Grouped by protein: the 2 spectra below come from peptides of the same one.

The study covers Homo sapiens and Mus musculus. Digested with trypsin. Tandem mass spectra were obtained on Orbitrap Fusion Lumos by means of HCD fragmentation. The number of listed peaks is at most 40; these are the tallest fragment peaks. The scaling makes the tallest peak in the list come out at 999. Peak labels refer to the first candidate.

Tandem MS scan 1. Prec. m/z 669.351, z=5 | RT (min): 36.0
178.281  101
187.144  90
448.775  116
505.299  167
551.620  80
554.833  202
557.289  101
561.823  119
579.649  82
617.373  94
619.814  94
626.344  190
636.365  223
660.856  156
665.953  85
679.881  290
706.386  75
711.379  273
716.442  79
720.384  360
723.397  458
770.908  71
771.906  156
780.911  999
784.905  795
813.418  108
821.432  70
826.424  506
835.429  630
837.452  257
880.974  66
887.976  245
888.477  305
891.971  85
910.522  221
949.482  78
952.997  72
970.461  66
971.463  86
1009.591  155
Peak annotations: y5 (617.373) | y6 +V (716.442) | y8 +GH (910.522) | y9 +V (1009.591) | y9++ (505.299) | y10++ +V (554.833) | y11++ +Y (636.365) | y12++ +S (679.881) | y13++ +S (723.397) | y14++ +D (780.911) | y15++ +L (837.452) | y16++ +T (887.976) | b7++ (448.775) | b9++ +PE (561.823) | b10++ +E (626.344) | b12++ +ST (720.384) | b13++ +E (784.905) | b14++ +T (835.429) | b14+++ (557.289) | b15++ +L (891.971) | b16++ +D (949.482) | y14-H2O++ (771.906) | b11-H2O++ (660.856) | b12-H2O++ (711.379) | b14-H2O++ (826.424) | prec-NH3^5 (665.953) | y16++ isotope (888.477)
Matches:
* RLQTRLQPEESTETLDSSYVVGHVLNSRK [99%]

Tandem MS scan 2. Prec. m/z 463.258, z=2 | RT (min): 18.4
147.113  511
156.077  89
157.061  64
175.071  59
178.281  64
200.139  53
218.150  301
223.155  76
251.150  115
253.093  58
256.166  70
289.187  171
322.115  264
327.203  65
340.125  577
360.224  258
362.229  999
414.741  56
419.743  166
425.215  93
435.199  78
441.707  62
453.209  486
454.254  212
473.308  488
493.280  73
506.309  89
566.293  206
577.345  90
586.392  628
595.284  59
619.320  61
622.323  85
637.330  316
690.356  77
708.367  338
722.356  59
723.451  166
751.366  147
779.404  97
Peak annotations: y1 +K (147.113) | y2 +A (218.150) | y3 +A (289.187) | y4 +A (360.224) | y5 +I (473.308) | y6 +L (586.392) | y7 +H (723.451) | y7++ (362.229) | y8++ +D (419.743) | b3 +SDH (340.125) | b4 +L (453.209) | b5 +I (566.293) | b6 +A (637.330) | b7 +A (708.367) | b8 +A (779.404) | y2-H2O (200.139) | b3-H2O (322.115) | b4-H2O (435.199) | b6-H2O (619.320) | b7-H2O (690.356) | a2 (175.071) | a4 (425.215) | prec-H2O++ (454.254) | internal HL-CO (223.155) | internal HL (251.150) | internal DH (253.093) | internal IAA (256.166) | internal IAAA (327.203)
Matches:
* SDHLIAAAK [99%]

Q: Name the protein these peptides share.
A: Spindle and centriole-associated protein 1 (SPICE1, Q8N0Z3, Homo sapiens).

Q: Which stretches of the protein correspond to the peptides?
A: SDHLIAAAK (112-120), RLQTRLQPEESTETLDSSYVVGHVLNSRK (261-289).

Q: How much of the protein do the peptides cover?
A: They account for 38 of the protein's 855 residues (4%).